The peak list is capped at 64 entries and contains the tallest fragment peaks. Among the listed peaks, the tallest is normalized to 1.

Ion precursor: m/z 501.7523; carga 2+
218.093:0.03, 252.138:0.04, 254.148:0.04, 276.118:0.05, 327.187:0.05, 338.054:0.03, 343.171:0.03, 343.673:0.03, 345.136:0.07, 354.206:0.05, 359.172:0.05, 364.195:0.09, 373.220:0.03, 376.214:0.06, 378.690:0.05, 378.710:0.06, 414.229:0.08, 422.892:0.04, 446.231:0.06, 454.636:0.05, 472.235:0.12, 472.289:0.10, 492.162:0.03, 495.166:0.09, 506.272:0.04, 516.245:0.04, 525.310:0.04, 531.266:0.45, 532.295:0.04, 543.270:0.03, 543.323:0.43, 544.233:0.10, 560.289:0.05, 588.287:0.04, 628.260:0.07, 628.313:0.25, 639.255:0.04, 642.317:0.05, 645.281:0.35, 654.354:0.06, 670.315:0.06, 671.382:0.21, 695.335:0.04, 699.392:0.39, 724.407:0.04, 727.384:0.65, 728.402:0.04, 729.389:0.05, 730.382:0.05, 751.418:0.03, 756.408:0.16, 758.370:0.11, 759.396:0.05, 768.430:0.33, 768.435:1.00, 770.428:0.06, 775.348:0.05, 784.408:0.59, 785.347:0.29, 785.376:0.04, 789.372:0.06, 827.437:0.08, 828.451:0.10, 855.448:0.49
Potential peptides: {"GRPGYPVGAE": "almost certain, 99%"}
Chemical formula: C44H67N13O14
Mass error: -3.0 ppm
Matched intensity: 40%
Bond coverage: 6 of 9
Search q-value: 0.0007
From protein: Leucyl aminopeptidase (CCNA_03032, A0A0H3CDR6)
Location: 440-449
Precursor neutral mass: 1001.490 Da
Peptide ends: one end was not made by the enzyme
Fragment ions:
- 254.148: int. PVG
- 276.118: y3
- 364.195: b7^2
- 472.235: y5
- 531.266: b5
- 628.313: b6
- 699.392: a7
- 727.384: b7
- 756.408: a8
- 784.408: b8
- 789.372: y8
- 855.448: b9

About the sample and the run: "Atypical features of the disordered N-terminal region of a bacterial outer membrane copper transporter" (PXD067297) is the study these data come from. Taxon: Caulobacter vibrioides NA1000. The sample: strain: NA1000; medium: PYE. The digest was prepared with trypsin. MS used: timsTOF Pro.